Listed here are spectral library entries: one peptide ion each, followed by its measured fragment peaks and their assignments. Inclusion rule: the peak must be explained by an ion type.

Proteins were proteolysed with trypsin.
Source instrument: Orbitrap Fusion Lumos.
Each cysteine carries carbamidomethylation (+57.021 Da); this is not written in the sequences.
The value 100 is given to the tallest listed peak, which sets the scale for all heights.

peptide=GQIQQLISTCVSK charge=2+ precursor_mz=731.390
129.102/85 = y1-H2O
130.086/25 = y1-NH3
147.112/51 = y1
169.061/25 = b2-NH3
234.144/30 = y2
299.171/30 = b3
333.212/22 = y3
370.207/26 = QIQ internal
493.243/38 = y4
594.294/36 = y5
663.314/39 = y6-H2O
681.321/100 = y6
794.406/80 = y7
907.484/55 = y8
1018.525/31 = y9-NH3
1035.554/30 = y9
1146.577/23 = y10-NH3
Match confidence: 0.99